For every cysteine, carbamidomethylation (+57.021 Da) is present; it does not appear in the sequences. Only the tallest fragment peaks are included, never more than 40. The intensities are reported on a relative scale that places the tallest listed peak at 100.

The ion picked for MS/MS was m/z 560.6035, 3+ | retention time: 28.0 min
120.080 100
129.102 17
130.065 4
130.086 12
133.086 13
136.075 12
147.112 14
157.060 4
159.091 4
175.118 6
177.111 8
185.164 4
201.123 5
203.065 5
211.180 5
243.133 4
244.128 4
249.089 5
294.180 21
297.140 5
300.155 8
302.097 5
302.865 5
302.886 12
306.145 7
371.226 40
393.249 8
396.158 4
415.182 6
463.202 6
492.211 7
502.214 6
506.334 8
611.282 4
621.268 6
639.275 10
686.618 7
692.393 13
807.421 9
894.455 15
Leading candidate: DKM(ox)TFFSDGELVFK (0.99)
PTMs: oxidation on M3
Molecular formula: C77H114N16O24S
Theoretical neutral mass: 1678.7913 Da
Error: -1.5 ppm
Species: Mus musculus
Precursor neutral mass: 1678.789 Da
Fragment assignments: imm(F) = 120.080; y1-H2O = 129.102; y1-NH3 = 130.086; y1 = 147.112; int SD = 203.065; int EL = 243.133; b2 = 244.128; int M(ox)T = 249.089; y2 = 294.180; int GEL = 300.155; int DGE = 302.097; y3 = 393.249; int M(ox)TF = 396.158; int DGEL = 415.182; b4 = 492.211; y4 = 506.334; a5 = 611.282; b5-H2O = 621.268; b5 = 639.275; y6 = 692.393; y7 = 807.421; y8 = 894.455

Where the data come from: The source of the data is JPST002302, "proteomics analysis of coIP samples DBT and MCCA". organism=Mus musculus. Sample details: genotype: wild type; treatment: anti-MCCA antibody pull-down. The proteins underwent trypsin digestion. Acquisition details: instrument Q Exactive, fragmentation HCD.